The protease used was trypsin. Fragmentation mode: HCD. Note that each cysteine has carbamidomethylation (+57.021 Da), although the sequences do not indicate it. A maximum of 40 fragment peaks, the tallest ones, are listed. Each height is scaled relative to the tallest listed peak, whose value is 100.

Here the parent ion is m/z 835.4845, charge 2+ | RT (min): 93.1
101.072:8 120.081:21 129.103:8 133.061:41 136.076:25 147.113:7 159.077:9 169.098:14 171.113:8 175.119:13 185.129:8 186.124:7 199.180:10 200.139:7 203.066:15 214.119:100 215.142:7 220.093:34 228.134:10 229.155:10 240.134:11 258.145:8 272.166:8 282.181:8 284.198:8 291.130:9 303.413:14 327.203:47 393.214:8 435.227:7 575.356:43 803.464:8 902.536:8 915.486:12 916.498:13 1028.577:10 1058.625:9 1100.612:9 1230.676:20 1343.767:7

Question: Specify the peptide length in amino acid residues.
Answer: Number of residues: 16.

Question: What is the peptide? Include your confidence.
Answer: VNIIGN[Deamidated]GVVLDPALFK
Estimated confidence: 0.98
Next best: none close

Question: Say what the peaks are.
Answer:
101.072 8 n/a
120.081 21 imm(F)
129.103 8 y1-H2O
133.061 41 n/a
136.076 25 n/a
147.113 7 y1
159.077 9 n/a
169.098 14 internal PA
171.113 8 internal IG
175.119 13 n/a
185.129 8 internal AL
186.124 7 a2
199.180 10 n/a
200.139 7 internal NI-CO
203.066 15 n/a
214.119 100 b2
215.142 7 n/a
220.093 34 n/a
228.134 10 internal NI
229.155 10 n/a
240.134 11 n/a
258.145 8 n/a
272.166 8 n/a
282.181 8 internal PAL
284.198 8 internal IIG
291.130 9 n/a
303.413 14 n/a
327.203 47 b3
393.214 8 n/a
435.227 7 n/a
575.356 43 y5
803.464 8 y7
902.536 8 y8
915.486 12 n/a
916.498 13 n/a
1028.577 10 n/a
1058.625 9 y10
1100.612 9 n/a
1230.676 20 y12
1343.767 7 y13